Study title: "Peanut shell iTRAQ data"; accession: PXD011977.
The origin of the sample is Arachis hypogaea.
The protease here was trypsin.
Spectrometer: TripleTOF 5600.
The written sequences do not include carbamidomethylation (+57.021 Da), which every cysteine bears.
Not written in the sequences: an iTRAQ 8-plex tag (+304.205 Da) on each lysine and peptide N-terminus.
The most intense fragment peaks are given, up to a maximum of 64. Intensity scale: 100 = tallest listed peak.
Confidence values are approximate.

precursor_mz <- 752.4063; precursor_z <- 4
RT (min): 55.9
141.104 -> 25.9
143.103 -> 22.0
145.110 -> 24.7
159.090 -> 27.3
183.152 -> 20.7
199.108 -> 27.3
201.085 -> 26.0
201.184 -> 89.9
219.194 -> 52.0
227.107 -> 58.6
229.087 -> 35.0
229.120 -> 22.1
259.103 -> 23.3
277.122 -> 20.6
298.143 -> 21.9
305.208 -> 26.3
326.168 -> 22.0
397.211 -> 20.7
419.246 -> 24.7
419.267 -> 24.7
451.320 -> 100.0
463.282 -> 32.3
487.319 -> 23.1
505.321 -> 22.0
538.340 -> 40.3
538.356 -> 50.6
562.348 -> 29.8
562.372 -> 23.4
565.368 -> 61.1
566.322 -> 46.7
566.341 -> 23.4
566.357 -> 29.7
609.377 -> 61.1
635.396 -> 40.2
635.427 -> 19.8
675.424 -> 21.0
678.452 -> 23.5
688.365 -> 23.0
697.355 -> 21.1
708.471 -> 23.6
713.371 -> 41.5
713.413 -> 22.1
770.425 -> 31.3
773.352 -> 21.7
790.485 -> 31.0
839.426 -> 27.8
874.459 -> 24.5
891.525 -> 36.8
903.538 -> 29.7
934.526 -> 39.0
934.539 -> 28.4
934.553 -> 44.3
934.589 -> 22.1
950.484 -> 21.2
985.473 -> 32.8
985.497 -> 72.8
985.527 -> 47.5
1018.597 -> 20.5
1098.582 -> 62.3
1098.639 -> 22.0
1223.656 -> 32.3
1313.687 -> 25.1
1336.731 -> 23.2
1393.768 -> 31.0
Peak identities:
m/z 451.320: y1
m/z 538.356: y2
m/z 609.377: y3
m/z 419.246: y5++
m/z 934.553: y6
m/z 566.322: b2
m/z 770.425: b4
m/z 985.497: b6
m/z 1098.582: b7
m/z 1313.687: b9
m/z 839.426: b5-H2O
m/z 326.168: PEV internal
m/z 397.211: APEV internal
Best match: NFFGSQIQSFEAEVLAPEVASK
Reliability: 90%
Monoisotopic mass: 3005.5960 Da; Intensity explained: 28%; Bonds covered: 10 of 21; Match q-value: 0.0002; Species: Arachis hypogaea; Stretches of unproven order: N1-F2, F3-G4, S5-Q6, Q8-S9, F10-A16, E18-V19